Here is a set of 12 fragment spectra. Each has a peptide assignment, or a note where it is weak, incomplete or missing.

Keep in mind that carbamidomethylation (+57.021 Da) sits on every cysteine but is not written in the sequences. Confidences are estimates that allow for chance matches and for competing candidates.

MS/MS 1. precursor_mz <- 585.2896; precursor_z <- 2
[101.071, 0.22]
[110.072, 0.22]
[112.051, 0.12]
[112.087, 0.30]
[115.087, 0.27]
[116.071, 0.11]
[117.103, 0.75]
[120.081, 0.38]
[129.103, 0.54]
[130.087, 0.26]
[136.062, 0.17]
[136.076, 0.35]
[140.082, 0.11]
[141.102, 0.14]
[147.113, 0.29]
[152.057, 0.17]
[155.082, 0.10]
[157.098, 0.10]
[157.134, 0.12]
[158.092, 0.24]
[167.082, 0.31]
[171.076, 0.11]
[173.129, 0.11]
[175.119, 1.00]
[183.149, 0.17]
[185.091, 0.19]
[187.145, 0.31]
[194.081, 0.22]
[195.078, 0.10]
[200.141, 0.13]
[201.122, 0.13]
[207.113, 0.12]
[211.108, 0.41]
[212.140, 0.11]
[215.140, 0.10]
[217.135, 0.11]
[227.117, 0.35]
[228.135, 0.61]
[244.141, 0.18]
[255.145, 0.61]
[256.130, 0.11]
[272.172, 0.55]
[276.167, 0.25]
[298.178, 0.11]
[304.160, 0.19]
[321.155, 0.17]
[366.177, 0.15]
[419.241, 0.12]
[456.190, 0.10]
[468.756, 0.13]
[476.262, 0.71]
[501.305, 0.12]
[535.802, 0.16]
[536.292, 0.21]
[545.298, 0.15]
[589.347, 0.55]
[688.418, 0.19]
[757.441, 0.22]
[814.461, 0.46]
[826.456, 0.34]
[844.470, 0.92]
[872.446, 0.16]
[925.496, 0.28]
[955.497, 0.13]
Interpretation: VQSS(+79.97)VLGFPR
Match probability: 0.90
Other contenders: VQS(+79.97)SVLGFPR, 0.05
The peaks do not settle the modification site.
Order not shown by the fragments: V1-Q2, S3-S4
Matched peaks (top candidate):
- immonium Q, 101.071
- immonium R-NH3, 112.087
- immonium F, 120.081
- y1-NH3, 158.092
- y1, 175.119
- a2, 200.141
- b2-NH3, 211.108
- b2, 228.135
- y2-NH3, 255.145
- y2, 272.172
- y3, 419.241
- y4, 476.262
- y5, 589.347
- y6, 688.418
- y7-H3PO4, 757.441
- y8-H3PO4, 844.470

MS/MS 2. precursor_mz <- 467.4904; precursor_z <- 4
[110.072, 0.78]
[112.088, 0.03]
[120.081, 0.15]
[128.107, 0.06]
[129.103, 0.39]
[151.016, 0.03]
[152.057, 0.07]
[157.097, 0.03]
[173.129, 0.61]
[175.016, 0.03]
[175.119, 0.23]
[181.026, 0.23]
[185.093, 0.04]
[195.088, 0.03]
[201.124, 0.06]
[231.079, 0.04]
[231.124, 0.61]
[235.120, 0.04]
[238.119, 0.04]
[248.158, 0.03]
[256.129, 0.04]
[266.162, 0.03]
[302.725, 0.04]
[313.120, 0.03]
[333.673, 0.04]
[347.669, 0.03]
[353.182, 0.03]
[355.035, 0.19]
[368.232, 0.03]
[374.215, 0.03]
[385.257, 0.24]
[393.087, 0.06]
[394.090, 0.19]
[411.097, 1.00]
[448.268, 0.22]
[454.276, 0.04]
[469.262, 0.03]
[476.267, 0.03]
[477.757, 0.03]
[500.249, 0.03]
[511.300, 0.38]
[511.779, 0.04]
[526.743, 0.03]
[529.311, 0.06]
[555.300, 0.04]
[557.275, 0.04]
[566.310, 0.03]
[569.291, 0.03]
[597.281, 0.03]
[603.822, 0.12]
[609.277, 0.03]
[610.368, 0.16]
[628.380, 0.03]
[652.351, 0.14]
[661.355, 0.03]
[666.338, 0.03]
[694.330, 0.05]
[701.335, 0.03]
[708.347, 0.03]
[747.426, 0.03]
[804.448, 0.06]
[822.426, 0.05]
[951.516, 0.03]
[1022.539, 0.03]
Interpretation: SIKHPPSAFGHVGS(+79.97)PLR
Match probability: 0.99
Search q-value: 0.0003 | Order not shown by the fragments: S1-I2, K3-H4, P5-S7, A8-G10, G13-S14, P15-L16
Matched peaks:
- immonium H, 110.072
- immonium R-NH3, 112.088
- immonium F, 120.081
- internal-VG-CO, 129.103
- internal-VG, 157.097
- a2, 173.129
- y1, 175.119
- internal-PS, 185.093
- internal-GH, 195.088
- b2, 201.124
- internal-HP, 235.120
- internal-PSA-H2O, 238.119
- internal-PSA, 256.129
- internal-KH, 266.162
- internal-PPSA, 353.182
- y3-NH3, 368.232
- b7^2+, 374.215
- y3, 385.257
- b4-H2O, 448.268
- y4-H3PO4, 454.276
- y9-H3PO4^2+, 476.267
- internal-PPSAF, 500.249
- y5-H3PO4, 511.300
- b10^2+, 511.779
- y11-H3PO4^2+, 555.300
- internal-PPSAFG, 557.275
- internal-PSAFGH, 597.281
- y12-H3PO4^2+, 603.822
- y5, 609.277
- y6-H3PO4, 610.368
- y13-H3PO4^2+, 652.351
- y13^2+, 701.335
- y6, 708.347
- b7, 747.426
- y8-H3PO4, 804.448
- y9-H3PO4, 951.516
- b10, 1022.539

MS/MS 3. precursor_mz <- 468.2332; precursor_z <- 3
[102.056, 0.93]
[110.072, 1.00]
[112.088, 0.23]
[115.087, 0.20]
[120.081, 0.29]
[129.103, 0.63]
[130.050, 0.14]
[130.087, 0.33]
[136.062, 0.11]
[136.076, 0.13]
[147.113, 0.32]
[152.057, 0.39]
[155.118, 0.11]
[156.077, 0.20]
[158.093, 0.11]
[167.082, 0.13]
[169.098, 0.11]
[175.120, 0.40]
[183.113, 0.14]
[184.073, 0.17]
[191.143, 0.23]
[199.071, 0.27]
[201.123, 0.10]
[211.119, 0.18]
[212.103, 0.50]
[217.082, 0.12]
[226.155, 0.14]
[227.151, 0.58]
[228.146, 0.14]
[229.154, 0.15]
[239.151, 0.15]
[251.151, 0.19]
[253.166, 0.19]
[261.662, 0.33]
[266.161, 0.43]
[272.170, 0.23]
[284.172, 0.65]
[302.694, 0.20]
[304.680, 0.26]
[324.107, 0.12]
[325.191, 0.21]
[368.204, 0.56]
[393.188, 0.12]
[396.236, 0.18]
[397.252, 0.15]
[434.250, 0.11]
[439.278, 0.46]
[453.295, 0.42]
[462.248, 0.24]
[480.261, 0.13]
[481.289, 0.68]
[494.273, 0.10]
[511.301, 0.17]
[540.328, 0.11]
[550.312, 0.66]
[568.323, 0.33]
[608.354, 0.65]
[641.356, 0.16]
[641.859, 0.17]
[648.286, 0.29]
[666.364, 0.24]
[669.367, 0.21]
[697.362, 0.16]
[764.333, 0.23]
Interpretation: ARAS(+79.97)LSEPNIHK
Match probability: 0.98
Order not shown by the fragments: A1-R2, A3-E7
Matched peaks:
- immonium E, 102.056
- immonium H, 110.072
- immonium R-NH3, 112.088
- y1-H2O, 129.103
- y1-NH3, 130.087
- y1, 147.113
- b2-NH3, 211.119
- b2, 228.146
- y2-H2O, 266.161
- y2, 284.172
- y5^2+, 304.680
- b4-H3PO4, 368.204
- y3, 397.252
- internal-PNIH, 462.248
- b5-H3PO4, 481.289
- y4-NH3, 494.273
- y4, 511.301
- b6-H3PO4, 568.323
- y5, 608.354
- b6-H2O, 648.286
- b7-H3PO4, 697.362

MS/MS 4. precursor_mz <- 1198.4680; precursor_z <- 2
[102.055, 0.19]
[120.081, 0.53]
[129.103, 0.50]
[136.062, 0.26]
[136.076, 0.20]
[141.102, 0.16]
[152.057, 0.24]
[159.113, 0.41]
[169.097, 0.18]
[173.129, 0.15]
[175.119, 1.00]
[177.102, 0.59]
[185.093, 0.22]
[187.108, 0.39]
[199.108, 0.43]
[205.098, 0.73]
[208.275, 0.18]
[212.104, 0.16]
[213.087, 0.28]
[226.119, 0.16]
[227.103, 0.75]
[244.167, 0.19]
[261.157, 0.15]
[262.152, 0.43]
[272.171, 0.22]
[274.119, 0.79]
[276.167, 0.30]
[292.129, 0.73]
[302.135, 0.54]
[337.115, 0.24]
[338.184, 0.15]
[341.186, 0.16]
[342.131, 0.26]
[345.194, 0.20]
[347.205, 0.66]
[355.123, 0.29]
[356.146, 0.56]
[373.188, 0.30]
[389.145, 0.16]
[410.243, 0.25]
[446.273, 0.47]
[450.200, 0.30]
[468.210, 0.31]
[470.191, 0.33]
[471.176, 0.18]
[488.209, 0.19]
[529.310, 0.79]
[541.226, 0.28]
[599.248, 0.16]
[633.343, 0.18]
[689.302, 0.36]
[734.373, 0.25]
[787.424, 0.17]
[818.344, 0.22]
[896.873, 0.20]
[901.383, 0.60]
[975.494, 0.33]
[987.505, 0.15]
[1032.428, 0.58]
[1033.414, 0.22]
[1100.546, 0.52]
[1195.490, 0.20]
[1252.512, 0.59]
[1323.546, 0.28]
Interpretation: GFSVDPEENAGYMT(+79.97)EY(+79.97)VATR
Match probability: 0.99
Order not shown by the fragments: G1-F2, V4-T14
Matched peaks:
- immonium E, 102.055
- immonium F, 120.081
- immonium Y, 136.076
- internal-SV-CO, 159.113
- internal-SV-H2O, 169.097
- y1, 175.119
- a2, 177.102
- internal-DP-CO, 185.093
- internal-SV, 187.108
- internal-PE-CO, 199.108
- b2, 205.098
- internal-DP, 213.087
- internal-PE, 227.103
- b3-H2O, 274.119
- y2, 276.167
- b3, 292.129
- internal-SVD, 302.135
- internal-DPE, 342.131
- y3, 347.205
- internal-PEE, 356.146
- b4-H2O, 373.188
- y4, 446.273
- internal-PEEN, 470.191
- internal-DPEE, 471.176
- b5-H2O, 488.209
- internal-PEENA, 541.226
- y5, 689.302
- y6, 818.344
- y15-H3PO4^2+, 896.873
- y7-H3PO4, 901.383
- y8-H3PO4, 1032.428
- y9-H3PO4, 1195.490
- y10-H3PO4, 1252.512
- y11-H3PO4, 1323.546

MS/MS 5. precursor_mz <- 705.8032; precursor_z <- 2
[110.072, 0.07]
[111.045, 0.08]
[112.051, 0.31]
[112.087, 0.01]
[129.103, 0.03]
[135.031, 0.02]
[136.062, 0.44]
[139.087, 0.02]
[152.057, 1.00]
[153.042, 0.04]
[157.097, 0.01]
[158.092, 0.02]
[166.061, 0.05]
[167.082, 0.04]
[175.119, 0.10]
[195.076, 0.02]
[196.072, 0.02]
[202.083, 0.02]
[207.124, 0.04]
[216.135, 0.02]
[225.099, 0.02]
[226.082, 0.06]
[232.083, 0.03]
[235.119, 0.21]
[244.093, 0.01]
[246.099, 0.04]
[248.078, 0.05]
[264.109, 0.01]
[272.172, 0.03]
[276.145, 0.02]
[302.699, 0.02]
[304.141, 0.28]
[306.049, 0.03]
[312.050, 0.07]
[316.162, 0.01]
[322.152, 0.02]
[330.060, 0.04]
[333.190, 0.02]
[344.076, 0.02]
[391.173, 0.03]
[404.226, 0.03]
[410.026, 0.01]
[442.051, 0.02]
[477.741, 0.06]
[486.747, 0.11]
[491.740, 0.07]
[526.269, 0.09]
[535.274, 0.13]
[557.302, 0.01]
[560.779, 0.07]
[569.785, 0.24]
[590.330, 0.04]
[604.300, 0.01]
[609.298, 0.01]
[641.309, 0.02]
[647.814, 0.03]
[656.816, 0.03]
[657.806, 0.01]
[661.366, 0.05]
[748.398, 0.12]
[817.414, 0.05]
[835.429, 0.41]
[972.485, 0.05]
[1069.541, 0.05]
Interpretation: SSS(+79.97)PHSSASVASAR
Match probability: 0.95
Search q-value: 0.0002 | Order not shown by the fragments: S1-S3, S9-V10, S12-A13
Matched peaks:
- immonium H, 110.072
- immonium R-NH3, 112.087
- y1-NH3, 158.092
- y1, 175.119
- b3-H3PO4, 244.093
- internal-PHS-H2O, 304.141
- y3-NH3, 316.162
- internal-PHS, 322.152
- y3, 333.190
- y4, 404.226
- y10-H2O^2+, 477.741
- y10^2+, 486.747
- y11-H2O^2+, 526.269
- y11^2+, 535.274
- y12-H3PO4^2+, 569.785
- y6, 590.330
- parent-H3PO4^2+, 656.816
- y7, 661.366
- y8, 748.398
- y9-H2O, 817.414
- y9, 835.429
- y10, 972.485
- y11, 1069.541

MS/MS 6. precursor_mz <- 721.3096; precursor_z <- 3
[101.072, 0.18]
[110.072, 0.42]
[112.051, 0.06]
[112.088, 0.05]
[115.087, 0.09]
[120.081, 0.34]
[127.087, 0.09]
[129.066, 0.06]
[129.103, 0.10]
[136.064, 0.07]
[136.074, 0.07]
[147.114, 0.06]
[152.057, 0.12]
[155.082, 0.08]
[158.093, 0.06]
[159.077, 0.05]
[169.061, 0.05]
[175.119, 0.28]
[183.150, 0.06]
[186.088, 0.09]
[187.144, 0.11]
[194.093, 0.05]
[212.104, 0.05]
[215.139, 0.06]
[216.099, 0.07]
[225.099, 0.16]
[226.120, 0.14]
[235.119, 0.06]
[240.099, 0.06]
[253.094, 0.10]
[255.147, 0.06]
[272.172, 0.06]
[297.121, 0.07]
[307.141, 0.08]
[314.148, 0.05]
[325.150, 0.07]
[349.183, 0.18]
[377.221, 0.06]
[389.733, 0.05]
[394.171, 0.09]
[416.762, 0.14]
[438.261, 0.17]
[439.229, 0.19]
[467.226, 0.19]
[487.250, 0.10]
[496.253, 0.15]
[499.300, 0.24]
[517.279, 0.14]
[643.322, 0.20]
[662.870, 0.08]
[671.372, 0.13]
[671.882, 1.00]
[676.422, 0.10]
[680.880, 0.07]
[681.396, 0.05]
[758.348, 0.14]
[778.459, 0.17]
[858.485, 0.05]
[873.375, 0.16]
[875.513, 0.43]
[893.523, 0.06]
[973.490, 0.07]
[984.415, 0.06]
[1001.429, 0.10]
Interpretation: GPST(+79.97)PLSQQGQQDDFFSSR
Match probability: 0.50
Other contenders: GPS(+79.97)TPLSQQGQQDDFFSSR, 0.25; GPSTPLS(+79.97)QQGQQDDFFSSR, 0.20
The peaks do not settle the modification site.
Matched peaks (top candidate):
- immonium Q, 101.072
- immonium R-NH3, 112.088
- immonium F, 120.081
- a2, 127.087
- b2, 155.082
- y1-NH3, 158.093
- y1, 175.119
- internal-QQG, 314.148
- b4-H3PO4, 325.150
- y3, 349.183
- y4, 496.253
- y5, 643.322
- y6, 758.348
- y7, 873.375
- y8-NH3, 984.415
- y8, 1001.429

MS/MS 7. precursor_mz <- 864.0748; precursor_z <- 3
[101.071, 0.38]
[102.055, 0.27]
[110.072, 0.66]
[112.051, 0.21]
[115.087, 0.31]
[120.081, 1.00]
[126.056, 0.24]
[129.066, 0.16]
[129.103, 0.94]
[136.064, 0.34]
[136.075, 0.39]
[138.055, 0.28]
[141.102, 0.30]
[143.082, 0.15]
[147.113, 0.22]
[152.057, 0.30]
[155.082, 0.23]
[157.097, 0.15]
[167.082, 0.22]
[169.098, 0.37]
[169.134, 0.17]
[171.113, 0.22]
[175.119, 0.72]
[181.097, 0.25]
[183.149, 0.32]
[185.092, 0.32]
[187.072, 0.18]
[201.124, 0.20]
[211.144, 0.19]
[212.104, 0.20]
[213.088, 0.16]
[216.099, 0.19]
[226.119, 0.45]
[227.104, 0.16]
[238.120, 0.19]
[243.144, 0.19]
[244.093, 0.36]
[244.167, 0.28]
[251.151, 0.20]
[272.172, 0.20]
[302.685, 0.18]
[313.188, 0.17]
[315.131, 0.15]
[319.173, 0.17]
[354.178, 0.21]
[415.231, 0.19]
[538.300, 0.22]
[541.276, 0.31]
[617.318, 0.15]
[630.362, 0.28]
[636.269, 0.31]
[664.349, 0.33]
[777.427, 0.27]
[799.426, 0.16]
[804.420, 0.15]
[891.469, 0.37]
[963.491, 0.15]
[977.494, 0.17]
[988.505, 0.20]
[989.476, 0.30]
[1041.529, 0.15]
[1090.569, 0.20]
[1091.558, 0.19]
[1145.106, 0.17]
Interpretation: HLEVNALADQISM(+15.99)YPQQPQS(+79.97)PK
Match probability: 0.90
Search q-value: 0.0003 | Order not shown by the fragments: H1-L2, E3-A6, A8-D9, I11-Q17, P18-S20
Matched peaks:
- immonium Q, 101.071
- immonium E, 102.055
- immonium H, 110.072
- y1-H2O, 129.103
- immonium Y, 136.075
- y1, 147.113
- y3-H3PO4^2+, 157.097
- y2, 244.167
- b2, 251.151
- y3-H3PO4, 313.188
- internal-ADQ, 315.131
- internal-PQQ, 354.178
- y5-H3PO4, 538.300
- y5, 636.269
- b6, 664.349
- b7, 777.427
- y8-H3PO4, 891.469
- b9, 963.491
- b10, 1091.558

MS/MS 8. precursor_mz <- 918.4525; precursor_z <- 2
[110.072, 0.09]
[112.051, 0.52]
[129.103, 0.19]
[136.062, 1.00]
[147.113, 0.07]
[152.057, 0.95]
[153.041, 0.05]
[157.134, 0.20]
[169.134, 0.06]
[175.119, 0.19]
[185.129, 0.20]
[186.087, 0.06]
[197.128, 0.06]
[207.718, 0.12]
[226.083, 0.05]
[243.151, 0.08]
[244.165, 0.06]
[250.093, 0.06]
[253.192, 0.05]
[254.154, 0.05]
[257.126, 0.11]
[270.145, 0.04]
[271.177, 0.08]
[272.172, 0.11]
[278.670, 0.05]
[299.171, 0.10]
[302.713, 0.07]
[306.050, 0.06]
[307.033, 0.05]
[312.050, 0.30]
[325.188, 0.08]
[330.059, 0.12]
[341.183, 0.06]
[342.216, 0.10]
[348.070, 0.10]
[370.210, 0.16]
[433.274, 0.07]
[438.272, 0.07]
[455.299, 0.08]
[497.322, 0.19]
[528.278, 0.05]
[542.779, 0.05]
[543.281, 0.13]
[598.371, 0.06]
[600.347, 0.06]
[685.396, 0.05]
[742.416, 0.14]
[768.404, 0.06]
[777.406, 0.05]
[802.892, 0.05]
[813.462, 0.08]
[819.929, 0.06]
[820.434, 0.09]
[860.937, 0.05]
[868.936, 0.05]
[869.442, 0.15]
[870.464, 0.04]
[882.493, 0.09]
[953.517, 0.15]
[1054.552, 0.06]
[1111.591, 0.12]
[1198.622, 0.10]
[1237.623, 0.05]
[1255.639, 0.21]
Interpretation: ALAGGLGSGTAS(+79.97)AGSTPRPK
Match probability: 0.95
Order not shown by the fragments: A1-L2, A3-G5, L6-S12, P17-R18
Matched peaks:
- y1-H2O, 129.103
- y1, 147.113
- a2, 157.134
- b2, 185.129
- internal-AGG, 186.087
- y2, 244.165
- internal-LAGG, 299.171
- a5, 342.216
- b5, 370.210
- y4, 497.322
- y5, 598.371
- y6, 685.396
- y7, 742.416
- y18-H3PO4^2+, 777.406
- y8, 813.462
- y9-H3PO4, 882.493
- y10-H3PO4, 953.517
- y11-H3PO4, 1054.552
- y12-H3PO4, 1111.591
- y13-H3PO4, 1198.622
- y14-H3PO4, 1255.639

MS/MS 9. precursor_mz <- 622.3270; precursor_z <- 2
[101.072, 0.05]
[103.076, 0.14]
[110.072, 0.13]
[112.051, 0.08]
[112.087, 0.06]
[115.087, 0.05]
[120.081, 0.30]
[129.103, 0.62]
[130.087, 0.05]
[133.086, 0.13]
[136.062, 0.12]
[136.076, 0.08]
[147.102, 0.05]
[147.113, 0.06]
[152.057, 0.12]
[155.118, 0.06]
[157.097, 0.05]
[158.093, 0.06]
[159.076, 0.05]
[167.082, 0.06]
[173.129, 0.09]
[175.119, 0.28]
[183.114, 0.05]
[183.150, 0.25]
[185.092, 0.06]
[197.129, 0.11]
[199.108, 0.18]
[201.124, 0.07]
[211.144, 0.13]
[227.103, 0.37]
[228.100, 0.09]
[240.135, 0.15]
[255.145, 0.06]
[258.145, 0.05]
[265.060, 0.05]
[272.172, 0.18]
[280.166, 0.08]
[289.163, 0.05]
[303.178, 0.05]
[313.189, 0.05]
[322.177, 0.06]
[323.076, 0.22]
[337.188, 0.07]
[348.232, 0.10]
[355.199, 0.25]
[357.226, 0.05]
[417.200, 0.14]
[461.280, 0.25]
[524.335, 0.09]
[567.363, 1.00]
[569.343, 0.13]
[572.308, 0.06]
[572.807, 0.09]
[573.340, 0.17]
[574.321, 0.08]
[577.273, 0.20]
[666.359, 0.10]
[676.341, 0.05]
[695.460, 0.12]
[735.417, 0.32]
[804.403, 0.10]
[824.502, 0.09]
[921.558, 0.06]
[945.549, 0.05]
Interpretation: ISPLPS(+79.97)PSIPR
Match probability: 0.99
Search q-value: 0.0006 | Order not shown by the fragments: I1-S2, P3-L4, P5-S6, P7-I9
Matched peaks:
- immonium R-NH3, 112.087
- y1-NH3, 158.093
- a2, 173.129
- y1, 175.119
- b2-H2O, 183.114
- b2, 201.124
- y2-NH3, 255.145
- y2, 272.172
- b3-H2O, 280.166
- y7^2+, 417.200
- y5, 569.343
- parent-H3PO4^2+, 573.340
- y7-H3PO4, 735.417
- y9-H3PO4, 945.549

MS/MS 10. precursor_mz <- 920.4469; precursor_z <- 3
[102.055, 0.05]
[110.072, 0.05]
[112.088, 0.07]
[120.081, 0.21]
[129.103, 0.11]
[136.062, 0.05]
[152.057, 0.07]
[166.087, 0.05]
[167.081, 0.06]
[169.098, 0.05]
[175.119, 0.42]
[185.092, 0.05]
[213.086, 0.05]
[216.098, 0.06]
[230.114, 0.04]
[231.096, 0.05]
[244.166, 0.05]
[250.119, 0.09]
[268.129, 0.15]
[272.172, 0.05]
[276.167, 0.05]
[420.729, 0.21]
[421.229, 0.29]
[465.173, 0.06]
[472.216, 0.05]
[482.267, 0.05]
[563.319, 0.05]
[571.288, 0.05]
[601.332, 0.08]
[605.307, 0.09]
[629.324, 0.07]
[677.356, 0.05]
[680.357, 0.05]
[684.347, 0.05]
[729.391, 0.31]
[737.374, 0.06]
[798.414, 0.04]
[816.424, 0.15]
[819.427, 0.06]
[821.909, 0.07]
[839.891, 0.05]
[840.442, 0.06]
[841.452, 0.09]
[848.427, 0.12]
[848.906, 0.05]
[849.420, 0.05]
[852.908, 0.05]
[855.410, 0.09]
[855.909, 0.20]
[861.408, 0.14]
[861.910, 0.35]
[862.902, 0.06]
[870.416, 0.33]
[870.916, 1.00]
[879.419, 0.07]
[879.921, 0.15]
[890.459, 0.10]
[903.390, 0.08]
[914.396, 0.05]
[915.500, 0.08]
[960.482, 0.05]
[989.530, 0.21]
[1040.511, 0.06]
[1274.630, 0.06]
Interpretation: KTTSSTAAAAVPSTITEEVSPS(+79.97)TSVTR
Match probability: 0.50
Other contenders: KTTSSTAAAAVPSTITEEVS(+79.97)PSTSVTR, 0.30
The peaks do not settle the modification site.
Matched peaks (top candidate):
- immonium E, 102.055
- immonium R-NH3, 112.088
- y1, 175.119
- y2, 276.167
- y5, 563.319
- b14-NH3^2+, 629.324
- b7, 677.356
- y7-H3PO4, 729.391
- y8-H3PO4, 816.424
- b9, 819.427
- b10, 890.459
- y8, 914.396
- y9-H3PO4, 915.500
- b11, 989.530
- y12-H3PO4, 1274.630

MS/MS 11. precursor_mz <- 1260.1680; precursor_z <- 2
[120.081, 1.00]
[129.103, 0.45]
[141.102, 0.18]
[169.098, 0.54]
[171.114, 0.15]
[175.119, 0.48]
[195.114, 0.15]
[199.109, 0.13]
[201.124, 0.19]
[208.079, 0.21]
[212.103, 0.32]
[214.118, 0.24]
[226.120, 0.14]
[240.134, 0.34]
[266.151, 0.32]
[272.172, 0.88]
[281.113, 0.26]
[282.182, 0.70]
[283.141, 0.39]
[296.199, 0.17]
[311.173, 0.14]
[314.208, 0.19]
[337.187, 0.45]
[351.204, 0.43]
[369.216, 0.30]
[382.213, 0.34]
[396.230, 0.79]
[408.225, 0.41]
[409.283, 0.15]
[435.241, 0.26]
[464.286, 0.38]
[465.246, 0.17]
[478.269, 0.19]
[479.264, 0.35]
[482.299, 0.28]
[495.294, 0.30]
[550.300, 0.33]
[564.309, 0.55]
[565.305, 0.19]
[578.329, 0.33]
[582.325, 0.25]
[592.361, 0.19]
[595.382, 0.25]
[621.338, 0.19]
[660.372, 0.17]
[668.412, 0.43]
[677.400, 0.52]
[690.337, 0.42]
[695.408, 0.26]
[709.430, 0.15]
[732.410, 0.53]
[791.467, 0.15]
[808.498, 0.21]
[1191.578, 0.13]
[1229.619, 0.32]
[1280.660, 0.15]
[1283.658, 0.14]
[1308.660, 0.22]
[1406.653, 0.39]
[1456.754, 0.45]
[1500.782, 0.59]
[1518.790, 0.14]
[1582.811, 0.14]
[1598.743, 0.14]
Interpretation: VNPALSIIIPPPPGGIDSQVTT(+79.97)PR
Match probability: 0.60
Other contenders: VNPALSIIIPPPPGGIDS(+79.97)QVTTPR, 0.15; VNPALSIIIPPPPGGIDSQVT(+79.97)TPR, 0.10
The peaks do not settle the modification site.
Matched peaks (top candidate):
- y1, 175.119
- internal-PGG, 212.103
- b2, 214.118
- y2, 272.172
- internal-PAL, 282.182
- internal-NPA, 283.141
- internal-LSI-H2O, 296.199
- b3, 311.173
- internal-LSI, 314.208
- internal-PALS, 369.216
- b4, 382.213
- b5-NH3, 478.269
- internal-PALSI, 482.299
- b5, 495.294
- b6-H2O, 564.309
- b6-NH3, 565.305
- b6, 582.325
- internal-PALSII, 595.382
- b7-H2O, 677.400
- b7, 695.408
- b8-NH3, 791.467
- b8, 808.498
- y15-H3PO4, 1500.782
- y15, 1598.743

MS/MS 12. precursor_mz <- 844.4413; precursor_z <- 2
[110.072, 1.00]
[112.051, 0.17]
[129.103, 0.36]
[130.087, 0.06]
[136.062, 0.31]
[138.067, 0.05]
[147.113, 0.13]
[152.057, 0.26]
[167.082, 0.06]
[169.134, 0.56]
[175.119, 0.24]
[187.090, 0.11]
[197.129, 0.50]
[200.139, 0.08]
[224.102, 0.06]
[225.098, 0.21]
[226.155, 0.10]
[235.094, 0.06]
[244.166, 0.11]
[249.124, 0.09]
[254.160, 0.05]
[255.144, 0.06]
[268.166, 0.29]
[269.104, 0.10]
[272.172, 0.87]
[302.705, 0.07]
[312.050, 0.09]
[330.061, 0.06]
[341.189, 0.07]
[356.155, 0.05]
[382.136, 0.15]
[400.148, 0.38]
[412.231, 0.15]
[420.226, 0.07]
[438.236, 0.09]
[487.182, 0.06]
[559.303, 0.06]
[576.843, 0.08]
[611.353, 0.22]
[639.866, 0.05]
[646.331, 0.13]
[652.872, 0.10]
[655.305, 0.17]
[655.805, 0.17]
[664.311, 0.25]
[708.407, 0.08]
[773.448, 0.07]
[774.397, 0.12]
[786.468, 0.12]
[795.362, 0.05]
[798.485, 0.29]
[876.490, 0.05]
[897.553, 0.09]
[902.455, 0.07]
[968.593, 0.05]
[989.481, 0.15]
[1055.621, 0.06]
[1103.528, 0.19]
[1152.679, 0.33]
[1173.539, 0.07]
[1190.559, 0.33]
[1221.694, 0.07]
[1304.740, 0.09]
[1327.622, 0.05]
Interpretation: PVATS(+79.97)PSAVPRPTTVK
Match probability: 0.95
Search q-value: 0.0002 | Order not shown by the fragments: P1-V2, T4-S5, P10-V15
Matched peaks:
- y1-H2O, 129.103
- y1-NH3, 130.087
- y1, 147.113
- a2, 169.134
- b2, 197.129
- b3, 268.166
- b5-H3PO4, 438.236
- y11^2+, 576.843
- y12-H3PO4^2+, 611.353
- y7, 798.485
- y8, 897.553
- y9, 968.593
- y10, 1055.621
- y11, 1152.679
- y12-H3PO4, 1221.694

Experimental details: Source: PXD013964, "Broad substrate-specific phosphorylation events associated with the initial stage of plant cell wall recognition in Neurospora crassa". Sample species: Neurospora crassa. enzyme=trypsin. The measurements were made on Q Exactive.